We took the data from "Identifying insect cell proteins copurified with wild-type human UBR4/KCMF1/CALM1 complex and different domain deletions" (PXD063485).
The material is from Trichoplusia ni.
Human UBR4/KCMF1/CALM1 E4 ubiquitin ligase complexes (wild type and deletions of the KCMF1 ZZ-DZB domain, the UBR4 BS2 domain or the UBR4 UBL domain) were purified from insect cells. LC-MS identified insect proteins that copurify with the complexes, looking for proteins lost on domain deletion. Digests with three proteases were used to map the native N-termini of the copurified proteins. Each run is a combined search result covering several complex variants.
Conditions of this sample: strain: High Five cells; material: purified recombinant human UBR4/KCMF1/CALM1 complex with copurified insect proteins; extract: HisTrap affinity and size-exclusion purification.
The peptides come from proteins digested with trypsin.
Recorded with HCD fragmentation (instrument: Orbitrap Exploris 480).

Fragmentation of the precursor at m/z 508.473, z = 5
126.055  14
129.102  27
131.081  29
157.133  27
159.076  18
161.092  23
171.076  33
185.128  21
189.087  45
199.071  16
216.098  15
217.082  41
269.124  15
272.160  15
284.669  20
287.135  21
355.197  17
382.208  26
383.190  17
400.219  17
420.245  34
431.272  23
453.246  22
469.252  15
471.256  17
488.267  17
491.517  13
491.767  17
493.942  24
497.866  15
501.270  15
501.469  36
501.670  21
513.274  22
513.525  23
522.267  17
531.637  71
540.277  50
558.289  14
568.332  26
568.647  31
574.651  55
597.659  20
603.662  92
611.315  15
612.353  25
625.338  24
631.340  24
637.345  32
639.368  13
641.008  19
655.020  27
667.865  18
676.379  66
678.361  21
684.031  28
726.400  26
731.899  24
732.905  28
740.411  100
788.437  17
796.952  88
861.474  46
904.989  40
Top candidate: QSALASATSELQQLRDLSAHQRK
Est. probability: 99%
Other contenders: none found
Modifications: none; Backbone bonds with an ion: 17 of 22; Source protein: Kinesin-like protein (LOC113504608, A0A7E5WR31); Residues: 531-553; Organism: Trichoplusia ni; Measured neutral mass: 2537.329 Da; Residues whose order the peaks leave open: Q1-S2, L14-D16, Q21-K23
Labelled peaks:
129.102 → y1-H2O
131.081 → int. SA-CO
157.133 → int. AL-CO
159.076 → int. SA
161.092 → int. TS-CO
171.076 → int. TS-H2O
185.128 → int. AL
189.087 → int. TS
199.071 → b2-NH3
216.098 → b2
217.082 → int. SE
269.124 → b3-H2O
272.160 → int. SAL
284.669 → y4++
287.135 → b3
382.208 → b4-H2O
383.190 → b4-NH3
400.219 → b4
420.245 → y7++
431.272 → y3
453.246 → b5-H2O
471.256 → b5
493.942 → y12+++
513.274 → int. QLRD
531.637 → y13+++
540.277 → b6-H2O
558.289 → b6
568.332 → y4
574.651 → y14+++
603.662 → y15+++
611.315 → b7-H2O
612.353 → y10++
637.345 → y16+++
639.368 → y5
667.865 → y11-NH3++
676.379 → y11++
726.400 → y6
731.899 → y12-NH3++
740.411 → y12++
788.437 → y13-NH3++
796.952 → y13++
861.474 → y14++
904.989 → y15++